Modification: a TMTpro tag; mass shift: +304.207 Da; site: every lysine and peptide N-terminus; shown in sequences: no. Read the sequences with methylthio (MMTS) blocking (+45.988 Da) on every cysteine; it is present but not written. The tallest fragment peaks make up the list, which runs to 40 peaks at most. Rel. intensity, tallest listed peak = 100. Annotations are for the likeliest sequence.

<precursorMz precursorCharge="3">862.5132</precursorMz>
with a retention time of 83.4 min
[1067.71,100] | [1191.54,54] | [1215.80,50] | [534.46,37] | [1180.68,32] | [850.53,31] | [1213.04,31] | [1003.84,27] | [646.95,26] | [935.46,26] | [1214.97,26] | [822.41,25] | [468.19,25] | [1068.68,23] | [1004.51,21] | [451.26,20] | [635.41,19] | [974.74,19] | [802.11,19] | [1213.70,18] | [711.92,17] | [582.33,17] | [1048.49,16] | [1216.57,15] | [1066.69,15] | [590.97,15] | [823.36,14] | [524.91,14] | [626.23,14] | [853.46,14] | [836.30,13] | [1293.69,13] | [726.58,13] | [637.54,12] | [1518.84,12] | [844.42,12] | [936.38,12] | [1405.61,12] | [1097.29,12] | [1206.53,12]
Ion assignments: y(1)+ +K = 451.26, y(4)+ +PSK = 1067.71, y(4)++ = 534.46, y(5)+ +L = 1180.68, y(5)++ = 590.97, y(6)+ +I = 1293.69, y(7)++ +E = 711.92, y(14)++ = 1066.69, b(3)+ +CAT = 626.23, b(5)+ +PV = 822.41, b(6)+ +I = 935.46, b(6)++ = 468.19, b(7)+ +I = 1048.49, b(7)++ = 524.91, b(8)++ +D = 582.33, b(9)++ +E = 646.95, b(10)+ +I = 1405.61, b(11)+ +L = 1518.84, b(5)+ M+1 = 823.36, b(6)+ M+1 = 936.38, y(4)+ M+1 = 1068.68
ID: CATPVIIDEILPSKK
Conf.: 0.99
Modifications: only the fixed ones
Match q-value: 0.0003
Protein's organism: Homo sapiens

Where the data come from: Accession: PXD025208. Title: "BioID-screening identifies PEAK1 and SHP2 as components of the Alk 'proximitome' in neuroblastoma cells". The sample was prepared from Homo sapiens. Sample details: strain: neuroblastoma cell line expressing inducible ALK-BirA*; material: cells; extract: streptavidin pull-down of biotinylated proteins. The protease here was trypsin. The fragmentation method was CID, and the measurements were made on Orbitrap Fusion Lumos. Low-resolution MS/MS; allow 0.5 m/z on fragment masses.